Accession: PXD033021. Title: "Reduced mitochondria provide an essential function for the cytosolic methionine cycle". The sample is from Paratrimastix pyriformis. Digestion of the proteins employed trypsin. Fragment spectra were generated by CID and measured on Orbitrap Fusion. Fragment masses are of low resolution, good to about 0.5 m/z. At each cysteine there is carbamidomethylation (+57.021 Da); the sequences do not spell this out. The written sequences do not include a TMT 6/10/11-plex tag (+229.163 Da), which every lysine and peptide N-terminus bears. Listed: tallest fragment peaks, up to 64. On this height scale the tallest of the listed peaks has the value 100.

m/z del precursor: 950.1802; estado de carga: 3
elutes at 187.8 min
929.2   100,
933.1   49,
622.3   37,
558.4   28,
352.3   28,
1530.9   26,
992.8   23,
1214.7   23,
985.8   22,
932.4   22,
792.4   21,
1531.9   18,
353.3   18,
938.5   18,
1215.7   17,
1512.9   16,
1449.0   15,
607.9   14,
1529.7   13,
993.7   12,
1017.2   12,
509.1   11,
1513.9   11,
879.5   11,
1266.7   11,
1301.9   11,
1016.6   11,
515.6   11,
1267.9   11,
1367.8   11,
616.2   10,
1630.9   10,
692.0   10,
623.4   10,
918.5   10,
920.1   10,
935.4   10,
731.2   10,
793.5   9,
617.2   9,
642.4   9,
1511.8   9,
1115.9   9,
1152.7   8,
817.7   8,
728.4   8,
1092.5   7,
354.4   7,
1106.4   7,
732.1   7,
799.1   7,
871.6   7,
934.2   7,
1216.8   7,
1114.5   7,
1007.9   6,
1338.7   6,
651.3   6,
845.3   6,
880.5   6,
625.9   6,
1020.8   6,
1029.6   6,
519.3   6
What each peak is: 622.3 -> y5, 792.4 -> y7 +GI, 879.5 -> y8 +S, 519.3 -> b3 +FAA, 616.2 -> b4 +P, 1016.6 -> b7 +DWV, 558.4 -> b8^2 +V, 1214.7 -> b9 +V, 607.9 -> b9^2, 929.2 -> b16^2, 985.8 -> b17^2 +I, 920.1 -> b16-H2O^2, 623.4 -> y5+i, 793.5 -> y7+i, 880.5 -> y8+i, 1215.7 -> b9+i
Likeliest peptide: FAAPDWVVVSVGDGNIISGIW[Trp->Kynurenin]SGLR
Confidence in the match: 0.80